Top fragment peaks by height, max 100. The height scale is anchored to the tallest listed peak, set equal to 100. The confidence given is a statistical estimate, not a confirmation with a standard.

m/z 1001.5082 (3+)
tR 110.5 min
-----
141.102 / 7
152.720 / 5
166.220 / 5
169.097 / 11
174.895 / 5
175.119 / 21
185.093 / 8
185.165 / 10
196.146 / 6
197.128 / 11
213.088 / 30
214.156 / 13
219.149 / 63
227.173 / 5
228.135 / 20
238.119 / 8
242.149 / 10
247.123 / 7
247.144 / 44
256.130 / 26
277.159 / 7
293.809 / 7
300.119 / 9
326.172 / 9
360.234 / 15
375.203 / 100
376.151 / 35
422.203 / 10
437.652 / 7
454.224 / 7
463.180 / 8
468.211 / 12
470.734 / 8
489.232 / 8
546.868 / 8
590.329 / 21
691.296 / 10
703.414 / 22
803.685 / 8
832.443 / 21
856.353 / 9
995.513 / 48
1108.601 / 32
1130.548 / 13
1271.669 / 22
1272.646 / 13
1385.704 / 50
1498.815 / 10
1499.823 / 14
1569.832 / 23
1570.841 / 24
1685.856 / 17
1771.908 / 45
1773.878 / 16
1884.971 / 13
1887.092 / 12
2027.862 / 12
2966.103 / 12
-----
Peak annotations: 141.10 -> PA-CO internal; 169.10 -> PA internal; 175.12 -> y1; 185.09 -> SP internal; 213.09 -> PD internal; 214.16 -> QL-CO internal; 219.15 -> a2; 228.14 -> VQ internal; 238.12 -> PAS-H2O internal; 242.15 -> QL internal; 247.14 -> b2; 256.13 -> PAS internal; 300.12 -> SPD internal; 360.23 -> y3; 375.20 -> b3; 376.15 -> PDY internal; 463.18 -> SPDY internal; 468.21 -> PASPD internal; 489.23 -> PDYL internal; 590.33 -> y5; 691.30 -> PDYLSD internal; 703.41 -> y6; 832.44 -> y7; 995.51 -> y8; 1108.60 -> y9; 1130.55 -> y19 2+; 1271.67 -> y10; 1385.70 -> y11; 1498.82 -> y12; 1499.82 -> y12 isotope; 1569.83 -> y13; 1570.84 -> y13 isotope; 1771.91 -> y15; 1884.97 -> y16
Call: FVQLPASPDYLSDAINYLYELTEGKR - 0.99
PTMs: none
Molecular formula: C138H208N32O43
Calculated monoisotopic mass: 3001.5073 Da
Precursor error: -1.5 ppm
Cleavages seen: 16 of 25
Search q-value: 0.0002
Taxon: Madurella mycetomatis
Observed mass: 3001.503 Da
Specificity: one end was not made by the enzyme
Order not shown by the fragments: F1-V2, L4-S7, P8-Y10, S12-D13, T22-E23, G24-K25

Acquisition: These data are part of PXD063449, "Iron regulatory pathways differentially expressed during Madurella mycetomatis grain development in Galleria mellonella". The sample was obtained from Madurella mycetomatis. Experimental condition: strain: MM55; material: mycelia; treatment: iron limitation; time: 7 days; medium: iron-deplete yeast nitrogen base with glucose and glutamine, pH 6.5; extract: SDS lysate, FASP tryptic digest. Digested with trypsin. Instrument used: Q Exactive. Fragmentation used: HCD.